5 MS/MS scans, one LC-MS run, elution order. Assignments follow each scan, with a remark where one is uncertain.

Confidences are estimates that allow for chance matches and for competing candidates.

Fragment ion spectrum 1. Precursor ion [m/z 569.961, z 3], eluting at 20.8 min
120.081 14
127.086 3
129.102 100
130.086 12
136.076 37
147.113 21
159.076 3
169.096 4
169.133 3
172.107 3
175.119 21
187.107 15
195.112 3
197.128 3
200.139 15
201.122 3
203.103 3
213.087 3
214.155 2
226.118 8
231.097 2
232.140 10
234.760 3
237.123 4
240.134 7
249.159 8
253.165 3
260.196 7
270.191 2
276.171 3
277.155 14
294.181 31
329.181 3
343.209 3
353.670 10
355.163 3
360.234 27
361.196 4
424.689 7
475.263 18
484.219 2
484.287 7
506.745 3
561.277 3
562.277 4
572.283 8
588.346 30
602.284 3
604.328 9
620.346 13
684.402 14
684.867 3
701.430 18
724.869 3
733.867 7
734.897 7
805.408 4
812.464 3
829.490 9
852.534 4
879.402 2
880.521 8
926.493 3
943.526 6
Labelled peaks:
mz,ion
175.119,y1 +R
232.140,y2 +G
360.234,y3 +K
475.263,y4 +D
588.346,y5 +L
701.430,y6 +L
829.490,y7 +Q
943.526,y8 +N
604.328,y10^2 +TY
602.284,b5
343.209,y3-NH3
172.107,y3-NH3^2
684.402,y6-NH3
812.464,y7-NH3
926.493,y8-NH3
226.118,b2-NH3
355.163,b3-NH3
136.076,imm. Y
Top candidate: [Carbamyl]-AKEETYNQLLDKGR, 0.99
Monoisotopic mass: 1706.8588 Da | Bonds covered: 10 of 13

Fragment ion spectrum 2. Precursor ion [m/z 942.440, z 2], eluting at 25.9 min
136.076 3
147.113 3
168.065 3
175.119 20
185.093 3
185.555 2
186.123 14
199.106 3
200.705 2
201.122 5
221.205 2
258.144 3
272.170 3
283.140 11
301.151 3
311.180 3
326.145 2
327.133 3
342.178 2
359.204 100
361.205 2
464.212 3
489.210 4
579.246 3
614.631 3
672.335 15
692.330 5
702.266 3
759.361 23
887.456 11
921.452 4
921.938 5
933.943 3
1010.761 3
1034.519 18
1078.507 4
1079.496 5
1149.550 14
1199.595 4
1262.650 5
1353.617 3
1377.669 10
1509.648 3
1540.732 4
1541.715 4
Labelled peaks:
mz,ion
175.119,y1 +R
359.204,y3 +PS
672.335,y6 +PTD
759.361,y7 +S
887.456,y8 +K
1034.519,y9 +F
1149.550,y10 +D
1262.650,y11 +L
1377.669,y12 +D
1540.732,y13 +Y
342.178,y3-NH3
326.145,b3-H2O
327.133,b3-NH3
489.210,b4-H2O
933.943,precursor-NH3^2
185.093,internal SP
186.123,internal GK
199.106,internal PT
464.212,internal GKYD
136.076,imm. Y
Top candidate: [Carbamyl]-DGKYDLDFKSPTDPSR, 0.99
Monoisotopic mass: 1882.8697 Da | Bonds covered: 10 of 15

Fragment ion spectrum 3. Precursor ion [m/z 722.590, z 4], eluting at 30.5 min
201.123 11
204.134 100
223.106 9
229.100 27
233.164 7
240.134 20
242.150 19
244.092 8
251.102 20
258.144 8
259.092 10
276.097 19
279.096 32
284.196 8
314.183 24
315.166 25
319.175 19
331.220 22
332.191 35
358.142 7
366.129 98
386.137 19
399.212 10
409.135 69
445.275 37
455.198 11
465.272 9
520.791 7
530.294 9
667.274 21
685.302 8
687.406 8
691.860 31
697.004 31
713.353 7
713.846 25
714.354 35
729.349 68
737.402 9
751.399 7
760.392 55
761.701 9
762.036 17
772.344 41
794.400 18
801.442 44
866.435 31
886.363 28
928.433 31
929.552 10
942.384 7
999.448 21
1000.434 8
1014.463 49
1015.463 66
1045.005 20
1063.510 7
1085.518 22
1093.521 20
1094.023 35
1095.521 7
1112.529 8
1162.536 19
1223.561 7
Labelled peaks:
mz,ion
331.220,y2 +RR
691.860,y11^2
760.392,y12^2 +H
866.435,y14^2 +PD
1045.005,y17^2 +PME
697.004,y17^3
1093.521,y18^2 +P
729.349,y18^3
761.701,y19^3 +P
409.135,b3 +[Carbamyl]-SYD
1000.434,b17^2
751.399,y12-H2O^2
276.097,b2-H2O
315.166,internal SNI
358.142,internal PME
455.198,internal PPME
667.274,internal PPMEPD
762.036,y19^3 13C
1094.023,y18^2 13C
Top candidate: [Carbamyl]-SYDVPPPPMEPDHPFYSNISKDRR, 0.90
Monoisotopic mass: 2886.3395 Da | Bonds covered: 9 of 23

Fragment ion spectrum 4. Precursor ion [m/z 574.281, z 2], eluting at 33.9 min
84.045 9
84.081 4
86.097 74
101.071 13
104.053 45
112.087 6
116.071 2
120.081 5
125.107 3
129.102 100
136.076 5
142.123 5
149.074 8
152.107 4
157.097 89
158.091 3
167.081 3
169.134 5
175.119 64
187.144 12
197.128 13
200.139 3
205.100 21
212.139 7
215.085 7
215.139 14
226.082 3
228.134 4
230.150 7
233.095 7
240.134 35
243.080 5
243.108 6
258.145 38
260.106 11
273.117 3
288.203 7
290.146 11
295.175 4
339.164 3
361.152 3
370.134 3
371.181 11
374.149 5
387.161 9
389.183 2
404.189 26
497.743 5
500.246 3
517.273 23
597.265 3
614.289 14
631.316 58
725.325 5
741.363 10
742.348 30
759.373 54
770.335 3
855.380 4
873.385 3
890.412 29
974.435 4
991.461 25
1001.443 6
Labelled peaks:
mz,ion
175.119,y1 +R
290.146,y2 +D
404.189,y3 +N
517.273,y4 +L
631.316,y5 +N
759.373,y6 +Q
890.412,y7 +M
991.461,y8 +T
157.097,b1 +[Carbamyl]-L
258.145,b2 +T
389.183,b3 +M
158.091,y1-NH3
273.117,y2-NH3
387.161,y3-NH3
500.246,y4-NH3
614.289,y5-NH3
741.363,y6-H2O
742.348,y6-NH3
873.385,y7-NH3
974.435,y8-NH3
240.134,b2-H2O
129.102,a1
230.150,a2
200.139,internal NL-CO
205.100,internal TM-CO
215.085,internal TM-H2O
228.134,internal NL
233.095,internal TM
243.108,internal QN
260.106,internal MQ
361.152,internal TMQ
374.149,internal MQN
84.045,imm. Q-NH3
86.097,imm. L/I
101.071,imm. Q
104.053,imm. M
112.087,imm. R-NH3
Top candidate: [Carbamyl]-LTMQNLNDR, 0.50; [Carbamyl]-ITMQNLNDR, 0.50

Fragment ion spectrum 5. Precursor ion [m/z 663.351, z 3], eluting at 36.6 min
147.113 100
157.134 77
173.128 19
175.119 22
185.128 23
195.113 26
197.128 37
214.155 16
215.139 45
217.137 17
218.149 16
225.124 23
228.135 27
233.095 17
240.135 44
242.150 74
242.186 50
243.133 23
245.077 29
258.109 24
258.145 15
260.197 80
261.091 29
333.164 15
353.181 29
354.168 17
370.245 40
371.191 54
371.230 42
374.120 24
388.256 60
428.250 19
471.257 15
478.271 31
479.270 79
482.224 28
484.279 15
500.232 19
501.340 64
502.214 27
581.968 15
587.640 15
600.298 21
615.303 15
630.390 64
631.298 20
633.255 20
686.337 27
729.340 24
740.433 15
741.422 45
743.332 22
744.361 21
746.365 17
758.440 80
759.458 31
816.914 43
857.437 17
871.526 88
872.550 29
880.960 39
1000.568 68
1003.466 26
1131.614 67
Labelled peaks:
mz,ion
147.113,y1 +K
260.197,y2 +L
388.256,y3 +Q
501.340,y4 +I
758.440,y6 +QE
871.526,y7 +L
1000.568,y8 +E
1131.614,y9 +M
816.914,y13^2
880.960,y14^2 +K
587.640,y14^3
228.135,b2 +[Carbamyl]-AL
471.257,b4 +KD
600.298,b5 +E
729.340,b6 +E
857.437,b7 +K
744.361,b12^2
242.186,y2-H2O
370.245,y3-H2O
371.230,y3-NH3
740.433,y6-H2O
741.422,y6-NH3
214.155,internal LQ-CO
215.139,internal EL-CO
225.124,internal EL-H2O
233.095,internal ME-CO
240.135,internal EK-H2O
242.150,internal LQ
243.133,internal EL
245.077,internal DE
258.109,internal QE
258.145,internal EK
261.091,internal ME
353.181,internal ELQ-H2O
371.191,internal ELQ
374.120,internal DEE
484.279,internal LQEI
500.232,internal ELQE
502.214,internal KDEE
Top candidate: [Carbamyl]-ALKDEEKMELQEIQLK, 0.99
Monoisotopic mass: 1987.0296 Da | Bonds covered: 13 of 15

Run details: Taxon: Homo sapiens. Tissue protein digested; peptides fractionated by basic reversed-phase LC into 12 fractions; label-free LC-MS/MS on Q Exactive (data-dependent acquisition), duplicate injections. Sample conditions: material: lung tissue; clinical group: lung squamous cell carcinoma tumor; method: label-free LC-MS/MS, Q Exactive, basic reversed-phase fractionation; fraction: bRPLC fraction 08. The proteins had been digested by trypsin. Ions fragmented via HCD.